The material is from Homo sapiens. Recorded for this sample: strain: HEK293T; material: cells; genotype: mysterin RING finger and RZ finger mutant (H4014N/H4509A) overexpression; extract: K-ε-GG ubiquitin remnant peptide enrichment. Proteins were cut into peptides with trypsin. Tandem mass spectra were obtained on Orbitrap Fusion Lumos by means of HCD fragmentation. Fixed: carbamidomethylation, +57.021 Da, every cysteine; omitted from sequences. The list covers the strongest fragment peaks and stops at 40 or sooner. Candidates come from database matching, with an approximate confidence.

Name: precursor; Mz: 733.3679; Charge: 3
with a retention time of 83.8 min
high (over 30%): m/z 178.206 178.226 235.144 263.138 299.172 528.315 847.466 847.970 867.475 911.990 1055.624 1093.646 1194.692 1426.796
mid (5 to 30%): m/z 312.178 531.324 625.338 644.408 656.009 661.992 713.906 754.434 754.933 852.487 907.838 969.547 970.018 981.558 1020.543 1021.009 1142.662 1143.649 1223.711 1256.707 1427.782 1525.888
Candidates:
  ASGCEGEDVVTLLK(gg)EAIHR (confidence 0.90)
Molecular formula: C91H152N28O33S; Monoisotopic mass: 2197.0797 Da; Precursor error: +1.0 ppm; Bond coverage: 8 of 18; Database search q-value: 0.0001; Organism: Homo sapiens; Neutral mass: 2197.082 Da
Annotation:
y2 +HR 312.18
y5 +EAI 625.34
y6 +K(gg) 867.48
y8 +LL 1093.65
y9 +T 1194.69
y12(2+) +DVV 754.43
y14(2+) +GE 847.47
y15(2+) +E 911.99
y12(2+)+i 754.93
y14(2+)+i 847.97